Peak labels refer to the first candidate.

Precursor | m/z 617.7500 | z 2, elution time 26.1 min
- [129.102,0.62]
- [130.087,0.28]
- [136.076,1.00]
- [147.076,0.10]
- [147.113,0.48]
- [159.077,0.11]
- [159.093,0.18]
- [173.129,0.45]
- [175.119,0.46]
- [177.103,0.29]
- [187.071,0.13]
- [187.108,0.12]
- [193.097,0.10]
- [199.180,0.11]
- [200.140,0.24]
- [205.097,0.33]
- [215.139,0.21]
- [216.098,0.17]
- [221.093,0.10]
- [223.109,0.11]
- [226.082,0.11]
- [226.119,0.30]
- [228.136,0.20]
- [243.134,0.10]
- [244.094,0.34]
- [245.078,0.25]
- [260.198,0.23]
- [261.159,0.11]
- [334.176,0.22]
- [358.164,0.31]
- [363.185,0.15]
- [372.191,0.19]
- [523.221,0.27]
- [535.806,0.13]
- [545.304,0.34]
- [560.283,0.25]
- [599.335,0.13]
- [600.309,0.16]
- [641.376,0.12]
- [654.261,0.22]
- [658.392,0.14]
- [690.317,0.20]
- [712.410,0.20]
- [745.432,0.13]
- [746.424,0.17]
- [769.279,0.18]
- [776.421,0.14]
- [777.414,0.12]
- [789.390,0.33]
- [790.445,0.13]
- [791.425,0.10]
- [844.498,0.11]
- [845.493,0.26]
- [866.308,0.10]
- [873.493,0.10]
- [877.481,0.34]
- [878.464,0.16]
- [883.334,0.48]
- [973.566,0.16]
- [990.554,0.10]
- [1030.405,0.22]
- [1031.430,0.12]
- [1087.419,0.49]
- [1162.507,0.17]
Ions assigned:
- y1, 147.113
- y3, 363.185
- y4, 523.221
- y5, 654.261
- y6, 769.279
- y7, 883.334
- y8, 1030.405
- y9, 1087.419
- b2, 205.097
- y1-H2O, 129.102
- y1-NH3, 130.087
- y7-NH3, 866.308
- a2, 177.103
Call: FGFNDMC[Carbamidomethyl]TDK
ID confidence: near certain, 99%
Modifications: carbamidomethylation on C7; Chemical formula: C52H75N13O18S2; Theoretical neutral mass: 1233.4794 Da; Error: +4.9 ppm; Intensity explained: 29%; Bond coverage: 8 of 9; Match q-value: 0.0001; Precursor neutral mass: 1233.485 Da; Order not fixed by the main ion series: T8-D9

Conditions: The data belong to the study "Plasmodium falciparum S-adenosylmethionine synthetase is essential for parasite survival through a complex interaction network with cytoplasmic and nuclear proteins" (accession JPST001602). Conditions of this sample: organism: Plasmodium falciparum; strain: NF54; extract: streptavidin pull-down of biotinylated proteins; method: nanoLC-MS/MS Orbitrap Exploris 480 DDA positive mode. Enzyme: trypsin. Fragmentation by HCD.